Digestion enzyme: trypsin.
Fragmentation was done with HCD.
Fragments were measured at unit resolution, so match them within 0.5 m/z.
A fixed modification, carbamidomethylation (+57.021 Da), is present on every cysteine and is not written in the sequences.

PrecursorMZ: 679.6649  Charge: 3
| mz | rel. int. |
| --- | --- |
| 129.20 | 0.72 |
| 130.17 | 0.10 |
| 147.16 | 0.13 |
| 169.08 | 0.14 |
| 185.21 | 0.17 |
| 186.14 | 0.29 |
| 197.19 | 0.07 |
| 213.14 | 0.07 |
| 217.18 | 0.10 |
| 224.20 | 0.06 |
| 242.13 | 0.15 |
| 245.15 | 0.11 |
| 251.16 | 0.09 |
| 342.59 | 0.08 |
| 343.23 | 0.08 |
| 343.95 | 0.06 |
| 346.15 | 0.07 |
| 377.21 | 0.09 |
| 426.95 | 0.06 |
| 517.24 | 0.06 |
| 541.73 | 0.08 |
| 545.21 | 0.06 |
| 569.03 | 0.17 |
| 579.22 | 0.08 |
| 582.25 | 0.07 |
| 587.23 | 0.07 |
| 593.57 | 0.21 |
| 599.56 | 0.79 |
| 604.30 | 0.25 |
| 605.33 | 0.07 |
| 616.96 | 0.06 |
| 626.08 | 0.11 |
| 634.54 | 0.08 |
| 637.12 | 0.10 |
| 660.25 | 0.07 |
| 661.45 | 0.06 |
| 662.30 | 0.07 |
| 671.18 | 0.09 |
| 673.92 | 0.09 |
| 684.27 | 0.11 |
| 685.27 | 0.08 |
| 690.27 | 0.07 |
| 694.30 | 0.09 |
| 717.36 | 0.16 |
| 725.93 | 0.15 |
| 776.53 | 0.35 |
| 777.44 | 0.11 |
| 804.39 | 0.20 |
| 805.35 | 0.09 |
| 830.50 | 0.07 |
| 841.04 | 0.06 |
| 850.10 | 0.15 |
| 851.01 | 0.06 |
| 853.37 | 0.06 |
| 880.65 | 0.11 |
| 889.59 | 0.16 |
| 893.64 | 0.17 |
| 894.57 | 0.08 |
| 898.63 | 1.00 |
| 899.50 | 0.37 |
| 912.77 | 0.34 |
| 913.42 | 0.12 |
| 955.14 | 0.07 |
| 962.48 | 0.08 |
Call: KLPFTAGAN(deam)GEQKDSDTEK - 90% / KLPFTAGANGEQ(deam)KDSDTEK - 10%
These differ only in where the modification sits.
Modified residues: deamidation on N9
Molecular formula: C86H137N23O34
Calculated mass: 2035.9698 Da
Mass error: +1.5 ppm
Share of listed intensity explained: 51%
Bonds covered: 12 of 18
Precursor neutral mass: 2035.973 Da
Order taken from the database: G7-A8, G10-K13, S15-D16, T17-E18
Assignments (top candidate): y1 147.16 | y3 377.21 | y5 579.22 | y6 694.30 | y10++ 569.03 | y11++ 626.08 | y13++ 690.27 | y14++ 725.93 | y15++ 776.53 | y16++ 850.10 | y17++ 898.63 | y18++ 955.14 | y18+++ 637.12 | b2 242.13 | b5 587.23 | y1-H2O 129.20 | y7-H2O 804.39 | y17-H2O++ 889.59 | b2-H2O 224.20 | y17+++ or b12-H2O++ 599.56 | prec-H2O+++ 673.92 | y7-H2O M+1 805.35